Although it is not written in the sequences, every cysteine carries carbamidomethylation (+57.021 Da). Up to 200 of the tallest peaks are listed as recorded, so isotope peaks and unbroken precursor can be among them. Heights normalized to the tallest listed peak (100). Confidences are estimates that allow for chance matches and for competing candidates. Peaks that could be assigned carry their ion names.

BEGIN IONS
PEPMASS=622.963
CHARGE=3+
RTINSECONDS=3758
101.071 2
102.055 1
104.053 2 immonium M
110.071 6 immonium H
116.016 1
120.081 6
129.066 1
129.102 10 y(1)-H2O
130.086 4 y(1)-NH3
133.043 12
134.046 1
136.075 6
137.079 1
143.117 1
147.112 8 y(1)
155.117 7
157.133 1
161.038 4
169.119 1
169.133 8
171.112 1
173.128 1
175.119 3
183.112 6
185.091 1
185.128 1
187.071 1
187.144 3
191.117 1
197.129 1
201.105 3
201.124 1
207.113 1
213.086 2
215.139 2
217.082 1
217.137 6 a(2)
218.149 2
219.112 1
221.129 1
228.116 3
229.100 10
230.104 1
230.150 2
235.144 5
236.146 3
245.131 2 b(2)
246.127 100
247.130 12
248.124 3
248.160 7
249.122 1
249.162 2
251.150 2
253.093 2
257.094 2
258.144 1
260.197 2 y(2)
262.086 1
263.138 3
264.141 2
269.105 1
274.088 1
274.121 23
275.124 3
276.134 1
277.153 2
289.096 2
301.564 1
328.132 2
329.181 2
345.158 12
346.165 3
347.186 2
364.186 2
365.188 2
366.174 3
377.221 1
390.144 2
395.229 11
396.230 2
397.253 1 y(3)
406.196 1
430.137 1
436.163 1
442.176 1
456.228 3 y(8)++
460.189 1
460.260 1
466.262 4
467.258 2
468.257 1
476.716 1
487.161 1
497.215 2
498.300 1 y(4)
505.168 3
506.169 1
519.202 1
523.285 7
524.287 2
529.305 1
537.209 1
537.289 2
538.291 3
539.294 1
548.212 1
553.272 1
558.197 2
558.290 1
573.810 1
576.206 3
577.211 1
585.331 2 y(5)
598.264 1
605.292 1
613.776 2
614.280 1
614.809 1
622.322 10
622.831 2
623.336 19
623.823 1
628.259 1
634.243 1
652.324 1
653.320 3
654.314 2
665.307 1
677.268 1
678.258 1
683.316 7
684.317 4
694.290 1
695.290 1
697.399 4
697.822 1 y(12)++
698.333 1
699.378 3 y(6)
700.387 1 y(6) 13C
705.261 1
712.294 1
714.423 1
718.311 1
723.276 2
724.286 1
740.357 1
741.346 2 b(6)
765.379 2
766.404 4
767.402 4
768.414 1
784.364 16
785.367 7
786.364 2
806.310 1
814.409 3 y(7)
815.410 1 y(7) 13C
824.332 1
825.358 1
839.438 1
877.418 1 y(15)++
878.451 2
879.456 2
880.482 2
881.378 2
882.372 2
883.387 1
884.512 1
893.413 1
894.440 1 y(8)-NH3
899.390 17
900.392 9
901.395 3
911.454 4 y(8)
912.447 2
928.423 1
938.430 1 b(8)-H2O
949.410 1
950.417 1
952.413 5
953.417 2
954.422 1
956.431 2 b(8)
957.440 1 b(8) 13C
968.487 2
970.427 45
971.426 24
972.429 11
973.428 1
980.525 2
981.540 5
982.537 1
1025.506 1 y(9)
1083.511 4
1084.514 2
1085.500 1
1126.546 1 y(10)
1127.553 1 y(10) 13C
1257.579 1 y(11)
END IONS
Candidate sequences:
#1 LMIDHMTNPDNSTHLK: good, 90%
Modifications: none; Molecular formula: C78H127N23O26S2; Theoretical neutral mass: 1865.8764 Da; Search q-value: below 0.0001; Protein: Triokinase/FMN cyclase (DPMN_087495, A0A9D4QWY6); Neutral mass: 1865.867 Da; Order not shown by the fragments: I3-D4
Probable second peptide in the scan: CLADTCGAFTK (2+, m/z 622.27): y(2) 248.160, b(2) 274.121, b(3) 345.158, y(3) 395.229, y(4) 466.262, y(5) 523.285, y(6) 683.316, y(7) 784.364, y(8) 899.390, y(9) 970.427, y(10) 1083.511

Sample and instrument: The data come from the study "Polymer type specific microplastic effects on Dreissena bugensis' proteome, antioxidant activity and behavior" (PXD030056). This sample is of Dreissena rostriformis bugensis origin. Sample conditions: material: digestive gland. Digestion protease: trypsin. The instrument in this experiment was Q Exactive HF-X.